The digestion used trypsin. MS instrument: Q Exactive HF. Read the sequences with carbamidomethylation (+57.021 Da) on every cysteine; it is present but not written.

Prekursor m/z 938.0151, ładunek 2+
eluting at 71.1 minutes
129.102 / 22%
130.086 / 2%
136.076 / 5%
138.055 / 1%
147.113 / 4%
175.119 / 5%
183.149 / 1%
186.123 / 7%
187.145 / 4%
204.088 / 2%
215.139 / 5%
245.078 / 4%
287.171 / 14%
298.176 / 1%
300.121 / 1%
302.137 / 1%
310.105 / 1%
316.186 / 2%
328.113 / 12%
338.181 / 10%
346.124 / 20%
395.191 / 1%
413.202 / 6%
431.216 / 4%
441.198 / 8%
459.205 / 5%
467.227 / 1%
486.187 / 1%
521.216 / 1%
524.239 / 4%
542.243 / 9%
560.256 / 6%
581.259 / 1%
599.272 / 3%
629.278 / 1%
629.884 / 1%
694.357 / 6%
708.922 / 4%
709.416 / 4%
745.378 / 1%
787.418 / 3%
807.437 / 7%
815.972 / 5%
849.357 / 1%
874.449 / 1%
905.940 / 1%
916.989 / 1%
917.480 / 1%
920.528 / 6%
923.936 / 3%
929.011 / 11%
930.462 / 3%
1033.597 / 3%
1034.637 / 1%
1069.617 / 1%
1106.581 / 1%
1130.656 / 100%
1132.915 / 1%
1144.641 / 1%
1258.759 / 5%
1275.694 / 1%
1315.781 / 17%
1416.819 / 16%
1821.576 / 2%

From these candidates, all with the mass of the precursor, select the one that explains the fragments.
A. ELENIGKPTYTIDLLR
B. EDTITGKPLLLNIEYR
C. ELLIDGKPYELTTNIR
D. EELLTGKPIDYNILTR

Best fit: B
The counts of b and y ions that match are 1 for A, 19 for B, 2 for C and 1 for D.

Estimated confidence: 99%
Peak assignments: y_1 at 175.119, y_2 at 338.181, y_3 at 467.227, y_5 at 694.357, y_6 at 807.437, y_7 at 920.528, y_8 at 1033.597, y_9 at 1130.656, y_10 at 1258.759, y_10(2+) at 629.884, y_11 at 1315.781, y_12 at 1416.819, y_12(2+) at 708.922, y_14(2+) at 815.972, b_2 at 245.078, b_3 at 346.124, b_4 at 459.205, b_5 at 560.256, b_7 at 745.378, b_3-H2O at 328.113, b_4-H2O at 441.198, b_5-H2O at 542.243, b_6-H2O at 599.272, b_8-NH3(2+) at 413.202, a_4 at 431.216, precursor-H2O(2+) at 929.011, internal GK at 186.123, internal TI-CO at 187.145, internal TI at 215.139, internal TGK at 287.171, internal TIT-H2O at 298.176, internal TIT at 316.186, immonium Y at 136.076